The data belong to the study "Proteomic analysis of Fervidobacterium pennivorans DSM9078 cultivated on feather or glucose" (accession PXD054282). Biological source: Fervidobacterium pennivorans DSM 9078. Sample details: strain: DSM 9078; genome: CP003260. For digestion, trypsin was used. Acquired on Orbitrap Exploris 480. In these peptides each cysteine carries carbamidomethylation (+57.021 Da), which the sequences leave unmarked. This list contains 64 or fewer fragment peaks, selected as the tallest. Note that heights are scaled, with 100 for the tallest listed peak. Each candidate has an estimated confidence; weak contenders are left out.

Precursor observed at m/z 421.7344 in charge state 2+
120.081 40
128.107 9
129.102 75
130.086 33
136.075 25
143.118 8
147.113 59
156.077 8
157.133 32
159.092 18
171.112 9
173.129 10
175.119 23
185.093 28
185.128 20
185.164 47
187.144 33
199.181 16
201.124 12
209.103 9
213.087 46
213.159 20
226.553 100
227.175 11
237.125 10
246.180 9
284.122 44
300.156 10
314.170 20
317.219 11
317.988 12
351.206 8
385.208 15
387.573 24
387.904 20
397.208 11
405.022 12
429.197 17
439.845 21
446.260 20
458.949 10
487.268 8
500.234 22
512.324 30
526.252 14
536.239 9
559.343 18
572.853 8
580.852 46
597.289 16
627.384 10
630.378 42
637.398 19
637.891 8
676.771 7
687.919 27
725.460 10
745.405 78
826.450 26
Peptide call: PDALEAVK
ID confidence: confident
Elemental formula: C37H63N9O13
Monoisotopic mass: 841.4545 Da
Mass error: -0.3 ppm
Intensity explained: 41%
Bond coverage: 7 of 7
Source protein: Monosaccharide ABC transporter substrate-binding protein, CUT2 family (Ferpe_0154, H9U9W4)
Organism: Fervidobacterium pennivorans
Specificity: one end was not made by the enzyme
Annotation:
129.102  y1-H2O
130.086  y1-NH3
147.113  y1
185.093  a2
213.087  b2
246.180  y2
284.122  b3
300.156  int DAL
314.170  int ALE
317.219  y3
385.208  int ALEA
397.208  b4
429.197  int DALE
446.260  y4
526.252  b5
559.343  y5
597.289  b6
630.378  y6
745.405  y7